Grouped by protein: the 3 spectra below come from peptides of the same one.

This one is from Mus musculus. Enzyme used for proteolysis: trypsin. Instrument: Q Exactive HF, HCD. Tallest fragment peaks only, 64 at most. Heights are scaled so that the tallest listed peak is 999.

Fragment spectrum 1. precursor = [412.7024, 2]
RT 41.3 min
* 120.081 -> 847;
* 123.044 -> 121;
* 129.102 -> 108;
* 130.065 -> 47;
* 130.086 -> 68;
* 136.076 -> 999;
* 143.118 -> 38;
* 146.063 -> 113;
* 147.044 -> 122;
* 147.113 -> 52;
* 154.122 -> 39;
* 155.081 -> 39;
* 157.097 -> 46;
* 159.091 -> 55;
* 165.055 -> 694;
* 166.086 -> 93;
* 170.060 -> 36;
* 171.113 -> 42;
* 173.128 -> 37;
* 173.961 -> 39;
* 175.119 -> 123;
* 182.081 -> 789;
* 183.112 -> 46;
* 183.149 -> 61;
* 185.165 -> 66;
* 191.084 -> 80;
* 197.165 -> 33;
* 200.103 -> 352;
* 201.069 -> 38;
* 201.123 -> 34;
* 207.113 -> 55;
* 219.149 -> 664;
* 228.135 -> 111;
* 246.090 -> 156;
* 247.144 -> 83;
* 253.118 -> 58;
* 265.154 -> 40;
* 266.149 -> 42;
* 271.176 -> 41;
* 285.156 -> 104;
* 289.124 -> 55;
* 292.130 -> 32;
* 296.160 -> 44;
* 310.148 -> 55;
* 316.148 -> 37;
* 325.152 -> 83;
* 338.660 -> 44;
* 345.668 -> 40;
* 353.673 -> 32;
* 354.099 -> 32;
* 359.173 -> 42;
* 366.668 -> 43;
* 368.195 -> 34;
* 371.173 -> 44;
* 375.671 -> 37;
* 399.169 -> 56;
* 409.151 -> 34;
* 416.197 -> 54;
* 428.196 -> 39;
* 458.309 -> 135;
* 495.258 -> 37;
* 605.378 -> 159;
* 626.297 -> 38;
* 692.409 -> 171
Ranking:
- MNLGVGAY	good
Annotation:
mz,ion
136.08,immonium Y
182.08,y(1)
246.09,b(2)
228.14,int VGA
285.16,int NLG
253.12,y(2)
399.17,b(4)-17
416.20,b(4)
359.17,b(3)
626.30,b(7)-17
292.13,y(3)-18

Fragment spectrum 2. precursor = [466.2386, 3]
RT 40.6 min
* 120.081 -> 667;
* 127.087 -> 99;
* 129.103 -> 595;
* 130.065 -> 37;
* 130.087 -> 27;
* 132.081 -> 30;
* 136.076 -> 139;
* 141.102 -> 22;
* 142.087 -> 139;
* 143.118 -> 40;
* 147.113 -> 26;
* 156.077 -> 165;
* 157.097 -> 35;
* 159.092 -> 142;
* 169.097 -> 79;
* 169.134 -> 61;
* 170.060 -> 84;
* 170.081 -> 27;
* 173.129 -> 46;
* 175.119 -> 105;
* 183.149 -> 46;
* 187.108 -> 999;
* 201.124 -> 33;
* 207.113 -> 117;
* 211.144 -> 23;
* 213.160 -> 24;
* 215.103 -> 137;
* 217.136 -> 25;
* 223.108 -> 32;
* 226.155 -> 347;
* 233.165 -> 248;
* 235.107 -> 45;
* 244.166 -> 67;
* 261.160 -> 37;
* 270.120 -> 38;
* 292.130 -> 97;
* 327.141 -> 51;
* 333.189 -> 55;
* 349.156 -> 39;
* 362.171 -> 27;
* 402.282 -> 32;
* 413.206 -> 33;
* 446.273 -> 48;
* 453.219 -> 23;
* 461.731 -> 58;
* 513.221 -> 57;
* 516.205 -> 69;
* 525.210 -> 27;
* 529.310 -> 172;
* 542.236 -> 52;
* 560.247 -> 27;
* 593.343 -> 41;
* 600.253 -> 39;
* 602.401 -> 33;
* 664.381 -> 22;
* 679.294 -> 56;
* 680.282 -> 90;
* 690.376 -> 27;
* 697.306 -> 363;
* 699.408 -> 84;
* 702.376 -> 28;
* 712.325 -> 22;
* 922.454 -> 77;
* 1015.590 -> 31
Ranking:
- DVFLPKPSWGNH	firm
Annotation:
mz,ion
187.11,a(2)
120.08,immonium F
697.31,y(6)
226.16,int PK
233.17,int FL-28
156.08,y(1)
159.09,immonium W
215.10,b(2)
680.28,y(6)-17
922.45,y(8)
461.73,y(8)^2
513.22,y(4)
679.29,y(6)-18
542.24,int PSWGN
327.14,y(3)
183.15,int LP-28
349.16,y(6)^2
600.25,y(5)
270.12,y(2)
261.16,int FL
413.21,y(7)^2
362.17,b(3)
453.22,y(8)-17^2
211.14,int LP

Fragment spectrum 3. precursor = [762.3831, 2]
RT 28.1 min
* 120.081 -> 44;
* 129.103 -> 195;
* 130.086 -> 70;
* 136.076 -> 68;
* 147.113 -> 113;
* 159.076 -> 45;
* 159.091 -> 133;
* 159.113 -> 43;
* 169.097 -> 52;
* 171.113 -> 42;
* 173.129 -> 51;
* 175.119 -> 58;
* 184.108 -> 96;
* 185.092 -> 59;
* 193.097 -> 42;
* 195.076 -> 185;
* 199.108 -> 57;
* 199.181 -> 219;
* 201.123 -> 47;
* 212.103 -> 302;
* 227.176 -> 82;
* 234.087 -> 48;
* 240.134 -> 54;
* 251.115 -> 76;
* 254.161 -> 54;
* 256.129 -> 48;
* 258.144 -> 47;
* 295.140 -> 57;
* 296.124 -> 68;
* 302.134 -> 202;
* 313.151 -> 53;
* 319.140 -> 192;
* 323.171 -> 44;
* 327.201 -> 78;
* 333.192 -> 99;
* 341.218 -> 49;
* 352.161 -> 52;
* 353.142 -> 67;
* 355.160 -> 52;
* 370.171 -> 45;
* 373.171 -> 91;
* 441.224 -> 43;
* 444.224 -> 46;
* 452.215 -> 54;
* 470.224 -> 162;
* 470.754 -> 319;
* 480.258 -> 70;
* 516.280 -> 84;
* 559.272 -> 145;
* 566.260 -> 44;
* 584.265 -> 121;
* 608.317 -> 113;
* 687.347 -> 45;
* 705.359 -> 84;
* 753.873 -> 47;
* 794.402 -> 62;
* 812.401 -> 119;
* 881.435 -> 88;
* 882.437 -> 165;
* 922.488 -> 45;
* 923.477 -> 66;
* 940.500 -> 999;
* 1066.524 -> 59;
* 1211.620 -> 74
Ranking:
- NPTGVDPRPEQWK	firm
Annotation:
mz,ion
940.50,y(7)
470.75,y(7)^2
212.10,b(2)
129.10,y(1)-18
195.08,b(2)-17
470.22,int PTGVD
159.09,immonium W
584.27,b(6)
147.11,y(1)
608.32,int PRPEQ
333.19,y(2)
184.11,a(2)
373.17,int TGVD
705.36,y(12)^2
1211.62,y(10)
130.09,y(1)-17
480.26,int PRPE
296.12,b(3)-17
353.14,b(4)-17
923.48,y(7)-17
199.11,int PT
295.14,b(3)-18
254.16,int PR
240.13,int TGV-18
452.22,b(5)-17
313.15,b(3)
355.16,int PEQ
352.16,b(4)-18
256.13,int PTG
753.87,prec-17^2
258.14,int TGV
444.22,y(3)-17
687.35,y(5)
922.49,y(7)-18
370.17,b(4)
159.08,int TG
566.26,b(6)-18
171.11,int PT-28

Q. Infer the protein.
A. Aspartate aminotransferase, mitochondrial (Got2, P05202).

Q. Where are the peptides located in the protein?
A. MNLGVGAY (60-67), DVFLPKPSWGNH (154-165), NPTGVDPRPEQWK (215-227).

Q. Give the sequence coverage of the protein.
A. Covered: 33 of 430 residues = 8%.